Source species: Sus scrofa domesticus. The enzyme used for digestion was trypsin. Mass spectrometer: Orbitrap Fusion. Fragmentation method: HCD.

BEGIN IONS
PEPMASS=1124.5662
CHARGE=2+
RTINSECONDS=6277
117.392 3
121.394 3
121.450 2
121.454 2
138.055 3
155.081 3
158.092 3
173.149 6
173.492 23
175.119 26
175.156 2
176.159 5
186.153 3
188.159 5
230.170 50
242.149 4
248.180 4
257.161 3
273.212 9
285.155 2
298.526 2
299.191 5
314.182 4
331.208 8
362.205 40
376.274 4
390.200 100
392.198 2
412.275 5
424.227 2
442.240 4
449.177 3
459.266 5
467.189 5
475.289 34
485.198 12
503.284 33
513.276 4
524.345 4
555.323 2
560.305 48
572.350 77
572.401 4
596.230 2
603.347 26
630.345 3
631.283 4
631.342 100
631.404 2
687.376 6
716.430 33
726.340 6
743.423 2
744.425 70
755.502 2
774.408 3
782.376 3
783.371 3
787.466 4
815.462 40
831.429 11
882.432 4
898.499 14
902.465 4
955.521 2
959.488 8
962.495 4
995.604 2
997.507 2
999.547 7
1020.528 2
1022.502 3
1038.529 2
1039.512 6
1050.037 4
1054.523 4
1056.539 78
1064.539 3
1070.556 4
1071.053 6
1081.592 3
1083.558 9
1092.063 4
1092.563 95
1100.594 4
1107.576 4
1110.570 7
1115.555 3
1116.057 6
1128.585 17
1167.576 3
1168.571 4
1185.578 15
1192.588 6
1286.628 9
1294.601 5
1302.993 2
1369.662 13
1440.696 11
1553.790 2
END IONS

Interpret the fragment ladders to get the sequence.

Charge 2+ and m/z 1124.5662 put the neutral mass of the precursor at 2247.118 Da.

y series (read from the C-terminus; start 19.018, water plus a proton):
y1 175.119: +156.101 = R
y? 331.208: +156.089 = possibly R, or G + V (order not shown)
y? 459.266: +128.058 = Q
y? 572.350: +113.084 = L/I
y? 687.376: +115.026 = D
y? 774.408: +87.032 = S
y? 831.429: +57.021 = G
y? 902.465: +71.036 = A
y? 959.488: +57.023 = G
y? 1056.539: +97.051 = P
y? 1185.578: +129.039 = E
y? 1286.628: +101.050 = T
Subtracting the last y ion from MH+: 961.50 = residues not identified by this step

From a start of one proton (1.007), the b ions read from the N-terminal end:
b1 390.200: +389.193 = C(+57.02) with the terminal +229.16
b2 503.284: +113.084 = L/I
b3 560.305: +57.021 = G
b4 631.342: +71.037 = A
b5 744.425: +113.083 = L/I
b6 815.462: +71.037 = A
b7 962.495: +147.033 = M(+15.99)
b9 1192.588: +230.093 = possibly E + T, or M + V (order not shown)

Together the steps give (+229.16)-C(+57.02)LGALAM(+15.99)TEPGAGSDLQ{156.089}R, with each open stretch written as its mass. L is written for L/I.

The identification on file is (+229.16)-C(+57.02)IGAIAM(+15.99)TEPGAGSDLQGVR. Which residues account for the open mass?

Gap 156.089 -> GV (156.090)
Peptide mass: 2247.119 Da (calculated).

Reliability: firm, 99%
Explained peaks: b1 390.200 | b4 631.342 | precursor-CH4SO^2 1092.563 | y11 1056.539 | y5 572.350 | b5 744.425 | whole tag 230.170 | b3 560.305 | a1 362.205 | b6 815.462 | a2 475.289 | b2 503.284 | a5 716.430 | a4 603.347 | y1 175.119 | b9-CH4SO 1128.585 | y12 1185.578 | b7-CH4SO 898.499 | y14-CH4SO 1369.662 | int PGAGSD 485.198 | y8 831.429 | y15-CH4SO 1440.696 | y13 1286.628 | y10 959.488 | y3 331.208 | b8-CH4SO 999.547 | b9 1192.588 | y11-NH3 1039.512 | precursor-NH3^2 1116.057 | y6 687.376 | y4 459.266 | y9 902.465 | y4-NH3 442.240 | int LQ 242.149 | b7 962.495 | y3-NH3 314.182 | a6 787.466 | y12-H2O 13C 1168.571 | y1-NH3 158.092 | y12-H2O 1167.576 | int PG 155.081 | y7 774.408 | y2-NH3 257.161 | precursor-H2O^2 1115.555 | y16-CH4SO 1553.790 | int QGV 285.155 | y11-H2O 1038.529 | y5-NH3 555.323